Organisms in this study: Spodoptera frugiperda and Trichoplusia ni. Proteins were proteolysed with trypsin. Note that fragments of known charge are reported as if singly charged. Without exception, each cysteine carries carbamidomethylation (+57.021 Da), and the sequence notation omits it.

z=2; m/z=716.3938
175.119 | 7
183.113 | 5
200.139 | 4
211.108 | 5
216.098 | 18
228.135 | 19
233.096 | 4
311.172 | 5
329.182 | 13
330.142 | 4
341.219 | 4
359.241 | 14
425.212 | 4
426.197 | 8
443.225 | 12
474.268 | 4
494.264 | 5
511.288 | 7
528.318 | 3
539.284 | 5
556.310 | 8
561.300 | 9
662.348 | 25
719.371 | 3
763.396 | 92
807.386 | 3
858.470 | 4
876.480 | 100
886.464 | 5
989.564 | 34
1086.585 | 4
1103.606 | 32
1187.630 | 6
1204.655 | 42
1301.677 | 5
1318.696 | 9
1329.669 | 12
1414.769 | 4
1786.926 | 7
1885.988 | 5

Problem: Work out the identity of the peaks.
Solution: 175.119 -> y1; 359.241 -> y3; 474.268 -> y4; 561.300 -> y5; 662.348 -> y6; 763.396 -> y7; 876.480 -> y8; 989.564 -> y9; 1103.606 -> y10; 1204.655 -> y11; 1318.696 -> y12; 228.135 -> b2; 329.182 -> b3; 443.225 -> b4; 556.310 -> b5; 858.470 -> y8-H2O; 1086.585 -> y10-NH3; 1187.630 -> y11-NH3; 1301.677 -> y12-NH3; 211.108 -> b2-NH3; 311.172 -> b3-H2O; 425.212 -> b4-H2O; 426.197 -> b4-NH3; 539.284 -> b5-NH3; 200.139 -> a2; 528.318 -> a5; 216.098 -> internal NT; 330.142 -> internal NTN; 341.219 -> internal NLL

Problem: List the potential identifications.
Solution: INTNLLTTSDAIR [99%]